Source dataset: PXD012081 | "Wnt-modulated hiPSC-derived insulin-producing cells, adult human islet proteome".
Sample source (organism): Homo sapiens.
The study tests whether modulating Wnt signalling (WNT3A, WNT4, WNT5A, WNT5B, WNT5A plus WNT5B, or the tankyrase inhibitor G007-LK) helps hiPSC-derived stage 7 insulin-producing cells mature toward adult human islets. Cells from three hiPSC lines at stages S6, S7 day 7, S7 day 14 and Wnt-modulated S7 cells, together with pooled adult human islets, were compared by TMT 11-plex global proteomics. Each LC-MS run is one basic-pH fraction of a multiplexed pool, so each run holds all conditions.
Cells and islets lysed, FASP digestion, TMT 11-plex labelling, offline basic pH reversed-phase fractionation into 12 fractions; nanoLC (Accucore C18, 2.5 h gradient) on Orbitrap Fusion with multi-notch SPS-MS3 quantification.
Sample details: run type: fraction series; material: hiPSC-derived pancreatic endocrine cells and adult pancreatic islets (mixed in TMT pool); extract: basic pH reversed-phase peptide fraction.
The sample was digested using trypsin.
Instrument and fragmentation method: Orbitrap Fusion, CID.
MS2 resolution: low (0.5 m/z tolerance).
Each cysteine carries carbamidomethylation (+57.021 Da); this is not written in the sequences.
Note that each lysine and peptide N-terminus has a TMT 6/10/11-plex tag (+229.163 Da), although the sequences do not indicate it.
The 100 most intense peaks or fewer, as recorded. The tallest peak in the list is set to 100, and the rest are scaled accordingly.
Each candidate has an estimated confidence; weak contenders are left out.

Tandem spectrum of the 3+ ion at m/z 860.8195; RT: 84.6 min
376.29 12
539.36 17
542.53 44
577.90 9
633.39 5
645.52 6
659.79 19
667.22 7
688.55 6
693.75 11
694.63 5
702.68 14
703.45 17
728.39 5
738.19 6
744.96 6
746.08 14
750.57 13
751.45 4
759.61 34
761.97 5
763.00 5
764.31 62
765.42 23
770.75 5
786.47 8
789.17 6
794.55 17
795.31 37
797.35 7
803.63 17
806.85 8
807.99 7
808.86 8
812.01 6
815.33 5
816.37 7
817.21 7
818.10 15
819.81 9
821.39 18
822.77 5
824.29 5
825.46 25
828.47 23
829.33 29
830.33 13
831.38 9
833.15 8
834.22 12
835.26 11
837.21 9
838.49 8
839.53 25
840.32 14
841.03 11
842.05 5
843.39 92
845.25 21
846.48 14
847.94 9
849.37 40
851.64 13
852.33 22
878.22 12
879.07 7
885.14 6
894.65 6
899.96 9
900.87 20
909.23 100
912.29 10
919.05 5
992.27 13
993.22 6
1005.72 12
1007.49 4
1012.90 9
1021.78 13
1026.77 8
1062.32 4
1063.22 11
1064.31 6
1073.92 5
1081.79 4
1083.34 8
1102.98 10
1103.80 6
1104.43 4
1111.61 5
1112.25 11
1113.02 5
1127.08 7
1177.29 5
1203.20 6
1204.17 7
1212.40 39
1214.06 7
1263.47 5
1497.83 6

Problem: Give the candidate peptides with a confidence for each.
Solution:
* QGPVKDAYSLANNPQYK (99%)

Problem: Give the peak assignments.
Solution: y(1) = 376.29; y(2) = 539.36; b(6)^2 = 542.53; b(7)^2 = 577.90; b(8)^2 = 659.79; b(10)-H2O^2 = 750.57; b(10)^2 = 759.61; y(4) = 764.31; y(4) isotope = 765.42; b(11)^2 = 795.31; y(12)^2 = 806.85; b(12)-H2O^2 or b(12)-NH3^2 = 843.39; b(12)^2 = 852.33; b(13)-H2O^2 = 899.96; b(13)^2 = 909.23; b(15)^2 = 1021.78; b(16)^2 or y(16)-H2O^2 = 1102.98; y(16)^2 = 1112.25; y(11) = 1497.83